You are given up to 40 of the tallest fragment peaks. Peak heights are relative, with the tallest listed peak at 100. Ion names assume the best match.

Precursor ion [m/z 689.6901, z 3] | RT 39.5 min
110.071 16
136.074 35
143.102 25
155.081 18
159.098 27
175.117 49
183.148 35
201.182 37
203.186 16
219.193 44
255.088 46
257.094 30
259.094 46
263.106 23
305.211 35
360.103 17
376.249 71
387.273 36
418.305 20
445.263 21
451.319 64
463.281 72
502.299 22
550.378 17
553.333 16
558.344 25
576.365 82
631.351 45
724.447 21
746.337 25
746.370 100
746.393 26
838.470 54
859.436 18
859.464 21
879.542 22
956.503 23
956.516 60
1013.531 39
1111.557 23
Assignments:
| m/z | ion |
|---|---|
| 175.117 | y1 |
| 387.273 | y3 |
| 502.299 | y4 |
| 631.351 | y5 |
| 746.370 | y6 |
| 859.464 | y7 |
| 956.503 | y8 |
| 1013.531 | y9 |
| 746.337 | y13++ |
| 376.249 | b1 |
| 463.281 | b2 |
| 576.365 | b3 |
| 838.470 | b5 |
| 1111.557 | b8 |
| 445.263 | b2-H2O |
| 155.081 | int GP |
| 360.103 | int DED |
| 305.211 | cleaved tag |
Best hit: [iTRAQ8plex]-ASLFDTDGPIDEDVLR
ID confidence: 99%
PTMs: an iTRAQ 8-plex tag on the N-terminus
Elemental formula: C83[13C]7H143N22[15N]O32
Precursor mass error: +0.5 ppm
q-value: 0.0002
Measured neutral mass: 2066.048 Da

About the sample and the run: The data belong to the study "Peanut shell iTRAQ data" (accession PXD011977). Sample: Arachis hypogaea. The enzyme used for digestion was trypsin. Acquisition was done on TripleTOF 5600.